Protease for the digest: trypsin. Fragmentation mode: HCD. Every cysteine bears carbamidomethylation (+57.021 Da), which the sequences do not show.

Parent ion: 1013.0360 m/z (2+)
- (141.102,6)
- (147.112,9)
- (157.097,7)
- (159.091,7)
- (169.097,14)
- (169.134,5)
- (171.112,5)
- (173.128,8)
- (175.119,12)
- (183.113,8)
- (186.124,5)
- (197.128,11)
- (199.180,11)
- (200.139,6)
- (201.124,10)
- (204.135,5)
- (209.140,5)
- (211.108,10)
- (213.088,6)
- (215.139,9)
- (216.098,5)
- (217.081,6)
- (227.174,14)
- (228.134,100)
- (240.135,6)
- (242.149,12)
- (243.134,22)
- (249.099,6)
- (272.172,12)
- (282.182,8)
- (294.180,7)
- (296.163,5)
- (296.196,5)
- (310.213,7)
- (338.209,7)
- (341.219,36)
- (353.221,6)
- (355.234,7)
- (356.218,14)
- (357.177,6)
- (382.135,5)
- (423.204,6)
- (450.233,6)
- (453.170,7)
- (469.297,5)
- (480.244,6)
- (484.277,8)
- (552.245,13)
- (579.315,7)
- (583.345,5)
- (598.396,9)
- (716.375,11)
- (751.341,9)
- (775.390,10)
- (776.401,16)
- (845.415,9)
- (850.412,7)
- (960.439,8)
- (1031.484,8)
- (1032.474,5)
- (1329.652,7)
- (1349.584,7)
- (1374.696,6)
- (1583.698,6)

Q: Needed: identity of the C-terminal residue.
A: Lysine (K).

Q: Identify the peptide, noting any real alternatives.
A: VQLLEIAQVADEHVGEFK
Conf.: very strong, 99%

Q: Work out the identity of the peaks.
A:
y1 +K 147.11
y2 +F 294.18
y4 +GE 480.24
y5 +V 579.32
y6 +H 716.38
y7 +E 845.42
y8 +D 960.44
y9 +A 1031.48
y12 +AQV 1329.65
b2 +VQ 228.13
b3 +L 341.22
b5 +LE 583.35
b2-NH3 211.11
a2 200.14
LLE-H2O internal 338.21
QLL internal 355.23
LLE internal 356.22
DEH internal 382.14
ADEH internal 453.17
QLLE internal 484.28

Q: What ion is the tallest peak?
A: The annotation at m/z 228.134 is b2, which stands for the first 2 residues (VQ), charge 1+.